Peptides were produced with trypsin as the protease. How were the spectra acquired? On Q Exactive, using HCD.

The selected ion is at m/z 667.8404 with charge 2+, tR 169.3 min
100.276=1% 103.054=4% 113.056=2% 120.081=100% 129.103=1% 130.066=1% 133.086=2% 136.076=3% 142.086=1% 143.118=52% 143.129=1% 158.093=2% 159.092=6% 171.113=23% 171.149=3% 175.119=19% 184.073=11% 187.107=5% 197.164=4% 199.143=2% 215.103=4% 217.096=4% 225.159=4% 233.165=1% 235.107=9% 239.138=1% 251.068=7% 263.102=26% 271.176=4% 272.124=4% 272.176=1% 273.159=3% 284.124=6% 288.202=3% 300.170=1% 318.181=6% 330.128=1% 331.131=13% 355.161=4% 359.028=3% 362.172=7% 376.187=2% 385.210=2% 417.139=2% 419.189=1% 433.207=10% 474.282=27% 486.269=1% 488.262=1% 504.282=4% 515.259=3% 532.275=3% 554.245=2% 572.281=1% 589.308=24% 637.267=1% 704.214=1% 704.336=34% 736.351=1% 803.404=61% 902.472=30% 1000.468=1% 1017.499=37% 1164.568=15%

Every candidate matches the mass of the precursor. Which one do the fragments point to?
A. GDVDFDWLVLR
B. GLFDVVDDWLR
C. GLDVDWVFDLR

The peptide is GLFDVVDDWLR (B).

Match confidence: firm
Peaks accounted for: [(120.081, "imm F"), (143.118, "a(2)"), (158.093, "y(1)-NH3"), (159.092, "imm W"), (171.113, "b(2)"), (171.149, "internal VV-CO"), (175.119, "y(1)"), (187.107, "internal DV-CO"), (199.143, "internal VV"), (215.103, "internal DV"), (235.107, "internal FD-CO"), (263.102, "internal FD"), (271.176, "y(2)-NH3"), (288.202, "y(2)"), (300.170, "b(3)-H2O"), (318.181, "b(3)"), (330.128, "internal VDD"), (362.172, "internal FDV"), (376.187, "internal LFD"), (417.139, "internal DDW"), (433.207, "b(4)"), (474.282, "y(3)"), (504.282, "a(5)"), (532.275, "b(5)"), (572.281, "y(4)-NH3"), (589.308, "y(4)"), (704.336, "y(5)"), (803.404, "y(6)"), (902.472, "y(7)"), (1000.468, "y(8)-NH3"), (1017.499, "y(8)"), (1164.568, "y(9)")]